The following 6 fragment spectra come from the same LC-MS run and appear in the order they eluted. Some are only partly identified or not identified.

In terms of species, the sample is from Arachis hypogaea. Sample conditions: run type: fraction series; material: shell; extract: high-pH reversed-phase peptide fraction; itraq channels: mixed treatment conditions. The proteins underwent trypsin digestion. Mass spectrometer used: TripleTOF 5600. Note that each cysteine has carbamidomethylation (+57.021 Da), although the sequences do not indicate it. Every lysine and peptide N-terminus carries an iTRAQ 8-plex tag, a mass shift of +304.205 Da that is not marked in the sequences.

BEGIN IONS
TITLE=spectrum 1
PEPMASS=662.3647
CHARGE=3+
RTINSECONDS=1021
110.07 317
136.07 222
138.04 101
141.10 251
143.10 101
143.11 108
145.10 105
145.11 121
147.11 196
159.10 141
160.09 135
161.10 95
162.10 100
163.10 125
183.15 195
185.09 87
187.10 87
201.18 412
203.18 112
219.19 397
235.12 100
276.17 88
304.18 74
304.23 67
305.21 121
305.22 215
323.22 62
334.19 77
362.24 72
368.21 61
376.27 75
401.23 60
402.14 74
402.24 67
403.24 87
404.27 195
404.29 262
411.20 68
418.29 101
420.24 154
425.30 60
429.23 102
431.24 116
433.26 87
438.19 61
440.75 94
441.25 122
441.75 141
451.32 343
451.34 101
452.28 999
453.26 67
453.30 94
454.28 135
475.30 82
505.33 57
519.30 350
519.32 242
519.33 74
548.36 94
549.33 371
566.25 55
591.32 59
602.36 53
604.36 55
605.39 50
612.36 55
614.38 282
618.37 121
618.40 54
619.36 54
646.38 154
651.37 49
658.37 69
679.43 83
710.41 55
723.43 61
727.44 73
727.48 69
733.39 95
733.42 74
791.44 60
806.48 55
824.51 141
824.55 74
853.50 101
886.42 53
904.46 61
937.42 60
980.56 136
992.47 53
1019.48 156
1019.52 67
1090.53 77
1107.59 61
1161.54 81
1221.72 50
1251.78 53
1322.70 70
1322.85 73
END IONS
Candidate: VDVN(deam)GNDAAPLYK - 90%; VDVNGN(deam)DAAPLYK - 10%
The peaks do not settle the modification site.
Backbone bonds with an ion: 10 of 12
Fragment matches for the leading candidate: 519.30 [b2], 451.32 [y1], 614.38 [y2], 404.29 [b1], 136.07 [immonium Y], 1019.48 [b7], 824.51 [y4], 618.37 [b3], 475.30 [y6-NH3++], 1090.53 [b8], 727.48 [y3], 904.46 [b6]

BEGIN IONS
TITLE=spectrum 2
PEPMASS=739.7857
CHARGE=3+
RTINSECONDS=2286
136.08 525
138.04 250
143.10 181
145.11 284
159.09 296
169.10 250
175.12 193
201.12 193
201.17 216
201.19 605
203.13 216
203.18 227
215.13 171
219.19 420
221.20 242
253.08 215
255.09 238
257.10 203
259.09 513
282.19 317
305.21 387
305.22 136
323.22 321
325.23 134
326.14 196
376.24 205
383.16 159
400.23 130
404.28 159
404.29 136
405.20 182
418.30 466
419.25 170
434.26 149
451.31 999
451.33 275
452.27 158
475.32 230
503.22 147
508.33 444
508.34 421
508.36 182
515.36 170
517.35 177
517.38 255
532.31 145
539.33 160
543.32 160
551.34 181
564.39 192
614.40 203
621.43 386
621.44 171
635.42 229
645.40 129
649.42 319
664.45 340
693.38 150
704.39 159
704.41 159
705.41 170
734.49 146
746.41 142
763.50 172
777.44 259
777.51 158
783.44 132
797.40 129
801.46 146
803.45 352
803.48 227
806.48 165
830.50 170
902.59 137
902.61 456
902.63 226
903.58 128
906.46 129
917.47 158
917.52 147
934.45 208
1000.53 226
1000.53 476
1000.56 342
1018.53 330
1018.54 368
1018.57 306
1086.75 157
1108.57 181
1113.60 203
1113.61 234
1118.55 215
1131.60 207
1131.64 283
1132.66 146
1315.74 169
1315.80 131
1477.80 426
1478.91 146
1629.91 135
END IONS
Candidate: AVNN(deam)VNTIIAPALIGK - 50%; AVN(deam)NVNTIIAPALIGK - 45%
The peaks do not settle the modification site.
Fragment matches for the leading candidate: 451.31 [y1], 1000.53 [b7-H2O], 508.34 [y2], 621.43 [y3], 1018.54 [b7], 803.45 [b5], 1131.64 [b8], 1113.61 [b8-H2O], 475.32 [b2], 376.24 [b1], 1315.74 [b10], 806.48 [y13-NH3++], 704.39 [b4], 902.59 [y6]

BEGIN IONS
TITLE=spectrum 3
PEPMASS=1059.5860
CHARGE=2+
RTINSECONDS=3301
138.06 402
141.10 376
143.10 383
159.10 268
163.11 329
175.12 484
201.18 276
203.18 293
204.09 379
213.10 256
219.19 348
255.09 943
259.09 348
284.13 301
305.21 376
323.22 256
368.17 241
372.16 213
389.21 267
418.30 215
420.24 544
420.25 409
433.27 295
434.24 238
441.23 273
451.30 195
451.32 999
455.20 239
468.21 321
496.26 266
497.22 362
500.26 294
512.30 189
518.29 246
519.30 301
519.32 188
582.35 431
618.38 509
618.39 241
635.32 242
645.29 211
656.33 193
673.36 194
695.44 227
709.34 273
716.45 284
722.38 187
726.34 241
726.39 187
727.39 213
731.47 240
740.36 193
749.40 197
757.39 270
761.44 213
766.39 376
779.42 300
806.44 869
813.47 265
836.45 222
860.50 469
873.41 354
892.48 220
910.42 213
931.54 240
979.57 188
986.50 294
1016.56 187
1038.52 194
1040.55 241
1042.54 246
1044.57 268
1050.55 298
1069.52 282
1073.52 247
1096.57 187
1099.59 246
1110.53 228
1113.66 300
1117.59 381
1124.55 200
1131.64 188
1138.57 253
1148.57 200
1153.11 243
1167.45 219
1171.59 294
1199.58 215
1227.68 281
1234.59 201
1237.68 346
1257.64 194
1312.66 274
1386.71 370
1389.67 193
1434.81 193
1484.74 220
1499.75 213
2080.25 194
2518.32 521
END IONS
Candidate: DVVIEALSLFPENNPR at M+1 - 50%; DVVLEALSLFPENNPR at M+1 - 50%
The I/L forms fit the peaks equally well.
Fragment matches for the leading candidate: 420.24 [b1], 618.38 [b3], 175.12 [y1], 860.50 [b5], 1386.71 [y12], 873.41 [y7], 519.30 [b2], 1113.66 [b8-H2O], 1050.55 [precursor-NH3++], 500.26 [y4], 986.50 [y8], 1073.52 [y9], 726.34 [y6], 731.47 [b4], 931.54 [b6], 1257.64 [y11], 1131.64 [b8]

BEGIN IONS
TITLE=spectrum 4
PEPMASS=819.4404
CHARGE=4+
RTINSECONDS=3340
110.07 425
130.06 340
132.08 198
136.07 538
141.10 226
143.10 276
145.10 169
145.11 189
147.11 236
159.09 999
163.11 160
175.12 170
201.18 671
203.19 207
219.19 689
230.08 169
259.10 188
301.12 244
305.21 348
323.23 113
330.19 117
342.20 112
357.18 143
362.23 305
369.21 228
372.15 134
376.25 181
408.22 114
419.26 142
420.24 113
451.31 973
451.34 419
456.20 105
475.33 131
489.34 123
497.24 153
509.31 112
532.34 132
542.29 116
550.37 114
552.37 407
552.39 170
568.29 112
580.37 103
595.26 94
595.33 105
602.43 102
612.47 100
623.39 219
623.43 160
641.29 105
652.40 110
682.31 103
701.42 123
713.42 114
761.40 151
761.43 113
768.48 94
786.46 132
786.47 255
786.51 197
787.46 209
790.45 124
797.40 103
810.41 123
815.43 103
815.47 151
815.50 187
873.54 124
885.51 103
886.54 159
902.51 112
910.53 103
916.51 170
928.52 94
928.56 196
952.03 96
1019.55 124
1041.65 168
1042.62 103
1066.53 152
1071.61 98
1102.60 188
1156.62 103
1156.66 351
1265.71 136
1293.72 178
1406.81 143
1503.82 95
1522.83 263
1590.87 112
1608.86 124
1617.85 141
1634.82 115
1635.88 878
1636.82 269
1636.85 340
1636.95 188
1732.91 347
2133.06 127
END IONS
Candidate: GPLENLLDHLDNPVANN(deam)AWVYATK at M+1 - 40%; GPLENLLDHLDNPVAN(deam)NAWVYATK at M+1 - 40%; GPLENLLDHLDNPVAN(deam)N(deam)AWVYATK - 10%
Either deamidation, or the instrument picked a heavier isotope.
Fragment matches for the leading candidate: 159.09 [immonium W], 451.31 [y1], 1635.88 [b12], 136.07 [immonium Y], 110.07 [immonium H], 552.37 [y2], 1156.66 [b8], 305.21 [intact tag], 1732.91 [b13], 362.23 [b1], 786.47 [y4], 623.39 [y3], 787.46 [a5], 928.56 [b6], 1293.72 [b9], 916.51 [b14++], 1066.53 [b17++], 761.40 [b11++], 815.47 [b5], 1406.81 [b10], 1617.85 [b12-H2O], 701.42 [b4], 910.53 [b6-H2O], 1071.61 [y6], 1503.82 [b11-H2O]

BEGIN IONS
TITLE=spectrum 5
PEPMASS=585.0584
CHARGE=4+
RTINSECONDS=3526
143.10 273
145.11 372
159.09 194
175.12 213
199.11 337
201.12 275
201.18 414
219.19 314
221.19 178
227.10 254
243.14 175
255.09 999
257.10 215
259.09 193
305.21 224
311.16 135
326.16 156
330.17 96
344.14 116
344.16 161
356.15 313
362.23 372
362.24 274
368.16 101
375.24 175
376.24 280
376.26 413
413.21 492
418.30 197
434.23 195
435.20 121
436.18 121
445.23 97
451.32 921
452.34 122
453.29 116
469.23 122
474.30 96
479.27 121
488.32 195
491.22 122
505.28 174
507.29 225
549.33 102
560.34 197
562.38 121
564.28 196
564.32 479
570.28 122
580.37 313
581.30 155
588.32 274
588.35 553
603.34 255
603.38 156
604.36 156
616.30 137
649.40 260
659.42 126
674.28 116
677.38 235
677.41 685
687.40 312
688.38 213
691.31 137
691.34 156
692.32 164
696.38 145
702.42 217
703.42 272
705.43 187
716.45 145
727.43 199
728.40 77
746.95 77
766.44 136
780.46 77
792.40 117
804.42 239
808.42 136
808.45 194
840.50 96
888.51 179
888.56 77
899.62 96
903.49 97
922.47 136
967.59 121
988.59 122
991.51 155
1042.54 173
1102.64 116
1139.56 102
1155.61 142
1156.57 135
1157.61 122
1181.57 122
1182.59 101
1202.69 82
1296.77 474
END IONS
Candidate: unidentified

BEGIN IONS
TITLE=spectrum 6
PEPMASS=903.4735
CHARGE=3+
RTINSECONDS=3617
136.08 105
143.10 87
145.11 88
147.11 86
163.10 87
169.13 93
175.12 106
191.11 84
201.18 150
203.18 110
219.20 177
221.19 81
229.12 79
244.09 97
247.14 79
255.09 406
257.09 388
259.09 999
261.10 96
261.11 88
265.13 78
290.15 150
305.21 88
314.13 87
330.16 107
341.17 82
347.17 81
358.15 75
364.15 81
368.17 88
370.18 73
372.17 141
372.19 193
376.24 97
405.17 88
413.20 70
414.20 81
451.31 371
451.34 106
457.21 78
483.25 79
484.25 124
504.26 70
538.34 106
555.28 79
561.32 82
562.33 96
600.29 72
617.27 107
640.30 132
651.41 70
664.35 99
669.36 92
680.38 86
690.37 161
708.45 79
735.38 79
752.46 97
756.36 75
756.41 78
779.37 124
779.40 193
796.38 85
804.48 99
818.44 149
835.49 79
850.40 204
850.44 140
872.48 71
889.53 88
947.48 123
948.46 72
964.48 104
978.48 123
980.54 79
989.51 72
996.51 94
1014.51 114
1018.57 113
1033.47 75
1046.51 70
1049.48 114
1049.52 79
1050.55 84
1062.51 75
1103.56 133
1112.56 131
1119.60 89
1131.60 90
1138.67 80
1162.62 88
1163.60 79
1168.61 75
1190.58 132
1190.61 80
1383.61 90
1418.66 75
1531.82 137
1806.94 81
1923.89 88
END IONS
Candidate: ATEPQM(ox)VLFN(deam)IYDDWLK - 15%; HILSFSQLESGPARFHDGYSR - 15%
Fragment matches for the leading candidate: 451.31 [y1], 978.48 [b6], 136.08 [immonium Y], 376.24 [b1], 980.54 [y5]